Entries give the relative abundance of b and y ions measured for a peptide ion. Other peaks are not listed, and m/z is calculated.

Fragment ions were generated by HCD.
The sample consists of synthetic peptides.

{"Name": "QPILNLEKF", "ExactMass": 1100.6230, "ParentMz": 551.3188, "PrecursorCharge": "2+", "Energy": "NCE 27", "mz": [166.086, 294.181, 339.203, 382.221, 423.224, 438.763, 468.779, 487.289, 536.308, 650.351, 679.414, 763.435, 808.456, 876.519, 973.572], "h": [819, 999, 20, 40, 240, 50, 180, 70, 390, 839, 20, 669, 60, 340, 40], "assignment": ["y1", "y2", "b3", "y6++", "y3", "y7++", "b8++", "y8++", "y4", "y5", "b6", "y6", "b7", "y7", "y8"]}

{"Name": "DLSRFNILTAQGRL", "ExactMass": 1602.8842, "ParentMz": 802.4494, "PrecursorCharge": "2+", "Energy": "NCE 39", "mz": [229.118, 316.150, 423.727, 472.251, 544.320, 645.368, 688.394, 733.363, 744.936, 758.452, 846.447, 959.531, 985.579, 1060.579, 1132.647], "h": [777, 259, 148, 259, 185, 666, 999, 333, 814, 555, 444, 518, 370, 222, 444], "assignment": ["b2", "b3", "b7++", "b4", "y5", "y6", "y12++", "b6", "y13++", "y7", "b7", "b8", "y9", "b9", "y10"]}

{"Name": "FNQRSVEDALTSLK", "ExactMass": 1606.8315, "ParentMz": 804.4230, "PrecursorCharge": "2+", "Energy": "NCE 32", "mz": [147.113, 260.197, 262.119, 347.229, 448.277, 488.728, 524.246, 546.278, 561.361, 580.788, 631.312, 632.398, 674.828, 730.889, 731.370, 732.379, 747.425, 861.421, 876.467, 976.448, 1047.485, 1062.568, 1160.569, 1261.617, 1348.649, 1461.733], "h": [759, 490, 80, 599, 450, 390, 579, 170, 110, 210, 210, 340, 90, 110, 100, 190, 140, 250, 90, 999, 789, 140, 559, 350, 400, 300], "assignment": ["y1", "y2", "b2", "y3", "y4", "b8++", "b9++", "b4", "y5", "b10++", "b11++", "y6", "b12++", "y13++", "b13++", "b6", "y7", "b7", "y8", "b8", "b9", "y10", "b10", "b11", "b12", "b13"]}

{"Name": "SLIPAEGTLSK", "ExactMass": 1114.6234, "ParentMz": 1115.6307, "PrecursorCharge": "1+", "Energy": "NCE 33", "mz": [201.123, 234.145, 314.207, 347.229, 448.277, 482.297, 505.298, 611.340, 634.341, 705.378, 769.409, 802.430, 882.493, 915.515], "h": [70, 50, 40, 50, 50, 10, 200, 20, 130, 30, 50, 999, 20, 90], "assignment": ["b2", "y2", "b3", "y3", "y4", "b5", "y5", "b6", "y6", "y7", "b8", "y8", "b9", "y9"]}

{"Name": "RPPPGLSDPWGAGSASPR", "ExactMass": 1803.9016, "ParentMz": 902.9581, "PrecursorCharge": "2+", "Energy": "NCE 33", "mz": [175.119, 254.161, 272.172, 644.825, 702.353, 776.381, 820.431, 824.908, 888.432, 985.485, 1231.622, 1446.712, 1454.702, 1551.755, 1648.808], "h": [60, 60, 70, 40, 30, 100, 759, 70, 50, 999, 30, 30, 40, 40, 40], "assignment": ["y1", "b2", "y2", "b13++", "y8", "y16++", "b8", "y17++", "y9", "y10", "b12", "b15", "y15", "y16", "y17"]}

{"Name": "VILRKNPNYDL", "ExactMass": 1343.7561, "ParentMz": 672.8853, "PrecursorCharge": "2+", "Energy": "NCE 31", "mz": [132.102, 213.160, 247.129, 468.293, 482.345, 549.825, 607.338, 610.440, 621.288, 724.483, 935.578, 1132.611], "h": [90, 500, 220, 400, 180, 599, 989, 280, 390, 999, 410, 350], "assignment": ["y1", "b2", "y2", "b8++", "b4", "b9++", "b10++", "b5", "y5", "b6", "b8", "y9"]}

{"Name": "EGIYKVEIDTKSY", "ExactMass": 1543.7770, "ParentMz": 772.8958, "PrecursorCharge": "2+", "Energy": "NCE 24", "mz": [182.081, 187.071, 269.113, 300.155, 397.208, 463.219, 498.256, 591.314, 613.283, 623.322, 638.843, 682.359, 690.382, 708.374, 726.367, 819.425, 855.409, 932.509, 954.478, 1047.536, 1082.573, 1148.583, 1245.636, 1276.678], "h": [67, 200, 400, 333, 266, 133, 733, 133, 266, 333, 266, 999, 333, 200, 200, 266, 266, 266, 333, 599, 200, 400, 200, 133], "assignment": ["y1", "b2", "y2", "b3", "y3", "b4", "y4", "b5", "y5", "y10++", "b11++", "b12++", "b6", "y12++", "y6", "b7", "y7", "b8", "y8", "b9", "y9", "b10", "y10", "b11"]}

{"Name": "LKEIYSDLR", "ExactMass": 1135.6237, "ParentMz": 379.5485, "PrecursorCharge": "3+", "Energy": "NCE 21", "mz": [175.119, 202.119, 242.186, 245.635, 288.203, 324.192, 327.166, 367.708, 371.229, 403.230, 425.221, 484.313, 490.262, 512.277, 647.376, 653.325, 895.452], "h": [40, 10, 50, 120, 599, 30, 90, 30, 100, 350, 10, 230, 999, 200, 50, 90, 10], "assignment": ["y1", "y3++", "b2", "y4++", "y2", "b5++", "y5++", "b6++", "b3", "y3", "b7++", "b4", "y4", "y8++", "b5", "y5", "y7"]}

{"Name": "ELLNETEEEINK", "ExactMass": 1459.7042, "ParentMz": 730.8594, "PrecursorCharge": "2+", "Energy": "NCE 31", "mz": [147.113, 243.134, 261.156, 356.218, 374.240, 470.261, 503.282, 599.304, 609.796, 632.325, 666.338, 761.368, 862.415, 958.436, 991.458, 1105.501, 1218.585], "h": [160, 999, 549, 70, 260, 50, 230, 60, 150, 320, 50, 390, 679, 30, 430, 619, 330], "assignment": ["y1", "b2", "y2", "b3", "y3", "b4", "y4", "b5", "y10++", "y5", "y11++", "y6", "y7", "b8", "y8", "y9", "y10"]}

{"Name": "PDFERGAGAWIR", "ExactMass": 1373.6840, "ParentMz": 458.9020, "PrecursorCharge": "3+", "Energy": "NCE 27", "mz": [175.119, 213.087, 288.203, 387.182, 443.754, 474.282, 508.275, 545.319, 581.809, 602.341, 639.323, 730.399, 901.416], "h": [50, 70, 10, 20, 40, 30, 50, 10, 519, 30, 999, 30, 10], "assignment": ["y1", "b2", "y2", "b7++", "y8++", "y3", "y9++", "y4", "y10++", "y5", "y11++", "y7", "b9"]}

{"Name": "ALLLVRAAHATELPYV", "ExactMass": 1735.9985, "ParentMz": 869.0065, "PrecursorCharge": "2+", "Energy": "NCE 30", "mz": [185.128, 281.150, 298.213, 378.202, 411.297, 473.303, 491.286, 508.822, 559.346, 623.867, 680.409, 728.935, 737.503, 808.540, 810.467, 929.473, 945.599, 1016.636, 1117.684, 1227.648, 1246.727, 1326.716, 1359.811], "h": [60, 210, 80, 999, 20, 110, 120, 140, 160, 779, 390, 110, 20, 120, 40, 20, 110, 60, 30, 20, 260, 20, 420], "assignment": ["b2", "y2", "b3", "y3", "b4", "b9++", "y4", "b10++", "b11++", "b12++", "b13++", "b14++", "b7", "b8", "b15++", "y8", "b9", "b10", "b11", "y11", "b12", "y12", "b13"]}

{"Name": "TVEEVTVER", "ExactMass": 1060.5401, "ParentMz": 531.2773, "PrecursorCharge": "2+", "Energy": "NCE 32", "mz": [175.119, 201.123, 304.162, 330.166, 403.230, 459.209, 504.278, 603.346, 732.389, 861.431, 960.500], "h": [70, 260, 40, 50, 50, 30, 230, 200, 260, 999, 20], "assignment": ["y1", "b2", "y2", "b3", "y3", "b4", "y4", "y5", "y6", "y7", "y8"]}

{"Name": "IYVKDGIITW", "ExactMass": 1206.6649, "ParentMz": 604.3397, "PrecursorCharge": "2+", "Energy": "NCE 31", "mz": [205.097, 277.155, 306.145, 376.223, 419.229, 502.295, 504.318, 619.345, 676.366, 789.451, 832.456, 902.535, 931.525, 1003.582, 1094.588], "h": [779, 330, 999, 60, 20, 50, 20, 80, 80, 320, 110, 280, 320, 170, 100], "assignment": ["y1", "b2", "y2", "b3", "y3", "b9++", "b4", "b5", "b6", "b7", "y7", "b8", "y8", "b9", "y9"]}

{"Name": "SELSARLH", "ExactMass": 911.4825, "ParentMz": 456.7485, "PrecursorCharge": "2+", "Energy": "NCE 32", "mz": [156.077, 217.082, 269.161, 292.169, 348.711, 425.262, 496.299, 583.331, 644.336, 696.415], "h": [270, 639, 80, 70, 120, 60, 180, 999, 110, 789], "assignment": ["y1", "b2", "y2", "y5++", "y6++", "y3", "y4", "y5", "b6", "y6"]}